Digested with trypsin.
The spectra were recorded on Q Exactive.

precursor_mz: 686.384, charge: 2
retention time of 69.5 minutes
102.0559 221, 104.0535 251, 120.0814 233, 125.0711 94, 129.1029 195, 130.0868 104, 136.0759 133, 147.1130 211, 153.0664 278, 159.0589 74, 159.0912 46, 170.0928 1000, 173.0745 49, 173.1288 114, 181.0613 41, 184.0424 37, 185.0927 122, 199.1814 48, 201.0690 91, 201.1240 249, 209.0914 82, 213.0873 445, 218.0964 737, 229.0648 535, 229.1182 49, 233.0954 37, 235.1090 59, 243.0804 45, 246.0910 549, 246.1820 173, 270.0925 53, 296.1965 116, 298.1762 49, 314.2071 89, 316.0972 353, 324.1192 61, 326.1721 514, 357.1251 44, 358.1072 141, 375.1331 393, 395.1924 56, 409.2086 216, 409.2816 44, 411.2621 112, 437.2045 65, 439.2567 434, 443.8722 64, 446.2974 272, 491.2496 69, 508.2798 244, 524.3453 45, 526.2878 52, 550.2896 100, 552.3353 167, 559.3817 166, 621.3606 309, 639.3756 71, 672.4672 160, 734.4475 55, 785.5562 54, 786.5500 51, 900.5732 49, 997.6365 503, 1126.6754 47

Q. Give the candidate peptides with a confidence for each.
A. NMEPDILLSIVK - firm, 99%

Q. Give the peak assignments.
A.
* 147.11 = y1
* 246.18 = y2
* 446.30 = y4
* 559.38 = y5
* 672.47 = y6
* 785.56 = y7
* 900.57 = y8
* 997.64 = y9
* 1126.68 = y10
* 246.09 = b2
* 375.13 = b3
* 129.10 = y1-H2O
* 130.09 = y1-NH3
* 229.06 = b2-NH3
* 357.13 = b3-H2O
* 358.11 = b3-NH3
* 218.10 = a2
* 296.20 = int LLS-H2O
* 314.21 = int LLS
* 326.17 = int PDI
* 439.26 = int PDIL
* 639.38 = int PDILLS
* 102.06 = imm(E)
* 104.05 = imm(M)

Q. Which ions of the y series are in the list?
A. y1, y2, y4, y5, y6, y7, y8, y9 and y10.

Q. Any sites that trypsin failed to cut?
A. The peptide contains none.

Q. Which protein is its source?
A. WecB/TagA/CpsF family glycosyl transferase (HMPREF9195_00597, A0AA87NUQ0, Treponema medium), residues 143 to 154.

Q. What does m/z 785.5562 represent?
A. That's y7 at m/z 785.5562, in other words the last 7 residues (ILLSIVK), charge 1+.